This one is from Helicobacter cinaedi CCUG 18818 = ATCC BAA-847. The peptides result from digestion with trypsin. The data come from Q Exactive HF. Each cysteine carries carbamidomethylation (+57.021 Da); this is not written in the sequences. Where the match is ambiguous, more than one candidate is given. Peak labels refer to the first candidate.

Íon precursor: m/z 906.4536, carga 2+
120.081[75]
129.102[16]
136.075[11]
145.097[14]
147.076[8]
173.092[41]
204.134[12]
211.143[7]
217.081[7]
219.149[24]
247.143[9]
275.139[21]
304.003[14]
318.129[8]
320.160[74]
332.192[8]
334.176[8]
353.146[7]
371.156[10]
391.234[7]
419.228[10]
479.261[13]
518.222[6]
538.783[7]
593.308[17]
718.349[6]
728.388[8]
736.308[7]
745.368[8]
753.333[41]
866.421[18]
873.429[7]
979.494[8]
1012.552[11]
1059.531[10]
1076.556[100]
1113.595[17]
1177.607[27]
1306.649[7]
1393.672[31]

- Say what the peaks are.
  {"y2 +GK": 204.13, "y3 +Q": 332.19, "y4 +F": 479.26, "y5 +N": 593.31, "y6 +C": 753.33, "y7 +I": 866.42, "y8 +L": 979.49, "y9 +P": 1076.56, "y9++": 538.78, "y10 +T": 1177.61, "y11 +E": 1306.65, "y12 +S": 1393.67, "b2 +TA": 173.09, "b3 +F": 320.16, "b4 +V": 419.23, "y1-H2O": 129.10, "y6-NH3": 736.31, "y9-NH3": 1059.53, "b7-H2O": 718.35, "a2": 145.10, "a4": 391.23, "int. PL": 211.14, "int. SE": 217.08, "int. FV-CO": 219.15, "int. FV": 247.14, "int. SET": 318.13, "int. FVS": 334.18, "int. PLICNF": 745.37, "imm(F)": 120.08}

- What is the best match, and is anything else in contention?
  TAFVSETPLICNFQGK (confidence 0.99)

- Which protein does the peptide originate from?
  Uncharacterized protein (HCBAA847_1755, A0AAI8MNH9), residues 63 to 78.